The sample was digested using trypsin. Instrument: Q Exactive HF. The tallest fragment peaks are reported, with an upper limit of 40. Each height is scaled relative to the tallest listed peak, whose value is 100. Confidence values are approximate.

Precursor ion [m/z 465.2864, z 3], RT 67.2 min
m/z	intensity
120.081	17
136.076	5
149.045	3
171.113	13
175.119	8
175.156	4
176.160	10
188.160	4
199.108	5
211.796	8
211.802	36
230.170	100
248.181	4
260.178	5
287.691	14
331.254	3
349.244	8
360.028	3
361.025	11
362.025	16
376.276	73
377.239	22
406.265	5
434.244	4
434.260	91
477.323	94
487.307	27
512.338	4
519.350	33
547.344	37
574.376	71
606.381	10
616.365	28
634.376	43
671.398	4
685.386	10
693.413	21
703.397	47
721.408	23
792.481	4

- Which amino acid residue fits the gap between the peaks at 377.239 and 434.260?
  Gap: 57.021 | Match: glycine (G) | Residue mass: 57.021

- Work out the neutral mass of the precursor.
  Mass (neutral) 1392.837 Da, computed as (m/z − 1.00728) × 3.

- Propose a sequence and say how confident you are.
  1. [+229.1629]-FGISSVPTK[+229.1629] (confidence 99%)

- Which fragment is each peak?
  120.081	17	imm. F
136.076	5	unassigned
149.045	3	unassigned
171.113	13	int(GI)
175.119	8	unassigned
175.156	4	unassigned
176.160	10	unassigned
188.160	4	unassigned
199.108	5	int(PT)
211.796	8	unassigned
211.802	36	unassigned
230.170	100	whole tag
248.181	4	unassigned
260.178	5	unassigned
287.691	14	y3²⁺
331.254	3	unassigned
349.244	8	a1
360.028	3	unassigned
361.025	11	unassigned
362.025	16	unassigned
376.276	73	y1
377.239	22	b1
406.265	5	a2
434.244	4	unassigned
434.260	91	b2
477.323	94	y2
487.307	27	unassigned
512.338	4	unassigned
519.350	33	a3
547.344	37	b3
574.376	71	y3
606.381	10	a4
616.365	28	b4-H2O
634.376	43	b4
671.398	4	unassigned
685.386	10	unassigned
693.413	21	a5
703.397	47	b5-H2O
721.408	23	b5
792.481	4	unassigned

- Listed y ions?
  y1, y2 and y3.

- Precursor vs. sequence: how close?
  Compared with the calculated m/z (465.2867), the error amounts to -0.6 ppm.

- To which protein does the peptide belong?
  SAP domain-containing ribonucleoprotein (Sarnp, Q9D1J3), residues 127 to 135.